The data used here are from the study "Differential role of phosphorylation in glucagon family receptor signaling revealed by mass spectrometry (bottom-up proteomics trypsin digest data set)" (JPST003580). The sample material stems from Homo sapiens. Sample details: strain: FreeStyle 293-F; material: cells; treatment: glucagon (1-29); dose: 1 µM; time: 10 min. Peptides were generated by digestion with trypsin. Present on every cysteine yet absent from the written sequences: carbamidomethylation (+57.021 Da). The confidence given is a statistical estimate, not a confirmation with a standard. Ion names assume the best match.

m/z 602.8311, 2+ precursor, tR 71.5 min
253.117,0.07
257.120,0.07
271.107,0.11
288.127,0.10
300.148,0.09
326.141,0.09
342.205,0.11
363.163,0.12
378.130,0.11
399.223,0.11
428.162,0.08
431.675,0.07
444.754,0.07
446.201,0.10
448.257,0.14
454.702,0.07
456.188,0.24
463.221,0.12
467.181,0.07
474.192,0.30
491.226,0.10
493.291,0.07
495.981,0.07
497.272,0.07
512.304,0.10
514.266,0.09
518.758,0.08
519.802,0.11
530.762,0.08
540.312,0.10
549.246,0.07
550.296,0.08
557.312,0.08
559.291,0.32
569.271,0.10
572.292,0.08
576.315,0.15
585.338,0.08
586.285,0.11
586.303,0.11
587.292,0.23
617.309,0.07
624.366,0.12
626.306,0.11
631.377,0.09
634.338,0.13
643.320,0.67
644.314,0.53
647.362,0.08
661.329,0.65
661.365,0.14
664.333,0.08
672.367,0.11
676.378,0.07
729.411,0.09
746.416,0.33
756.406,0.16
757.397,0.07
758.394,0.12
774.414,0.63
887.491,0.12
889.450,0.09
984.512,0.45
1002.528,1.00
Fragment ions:
* 257.120 = b3
* 491.226 = b5
* 661.329 = b7
* 774.414 = b8
* 887.491 = b9
* 1002.528 = b10
* 326.141 = b4-H2O
* 474.192 = b5-NH3
* 586.303 = b6-H2O
* 587.292 = b6-NH3
* 643.320 = b7-H2O
* 644.314 = b7-NH3
* 756.406 = b8-H2O
* 757.397 = b8-NH3
* 984.512 = b10-H2O
* 746.416 = a8
* 399.223 = internal GILD
Ranked matches:
1) QGASFLGILDIA [about even]
2) QGASFIGILDIA [about even]
The I/L forms fit the peaks equally well.
Neutral mass: 1203.648 Da